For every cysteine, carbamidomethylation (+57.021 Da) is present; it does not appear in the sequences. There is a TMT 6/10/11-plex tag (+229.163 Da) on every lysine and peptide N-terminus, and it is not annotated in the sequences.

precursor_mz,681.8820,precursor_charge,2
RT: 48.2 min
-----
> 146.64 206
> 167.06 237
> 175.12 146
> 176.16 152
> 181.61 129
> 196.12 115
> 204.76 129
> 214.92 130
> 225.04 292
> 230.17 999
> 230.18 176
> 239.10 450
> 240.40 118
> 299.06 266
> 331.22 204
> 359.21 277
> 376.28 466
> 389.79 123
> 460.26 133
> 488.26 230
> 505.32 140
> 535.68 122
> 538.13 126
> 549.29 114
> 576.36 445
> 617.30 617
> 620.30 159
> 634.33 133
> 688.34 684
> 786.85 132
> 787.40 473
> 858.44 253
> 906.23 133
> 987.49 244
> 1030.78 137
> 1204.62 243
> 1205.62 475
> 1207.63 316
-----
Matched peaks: y1 at 376.28; y2 at 505.32; y3 at 576.36; b1 at 359.21; b2 at 488.26; b3 at 617.30; b4 at 688.34; b5 at 787.40; b6 at 858.44; b7 at 987.49; a1 at 331.22; a2 at 460.26; whole tag at 230.17
First choice: EEEAVAEK (very strong, 99%)
Mods: only the fixed ones; Elemental formula: C53[13C]8H101N11[15N]2O21; Monoisotopic mass: 1361.7444 Da; Explained intensity: 52%; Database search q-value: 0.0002; From protein: Microtubule-associated protein 9 (Map9, Q3TRR0); Neutral mass: 1361.749 Da

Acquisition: organism=Mus musculus. Recorded for this sample: material: spinal cord, Triton X-100 insoluble fraction; extract: 0.5% Triton X-100 insoluble fraction. Protein cleavage by trypsin. Tandem mass spectra were obtained on Orbitrap Fusion Lumos.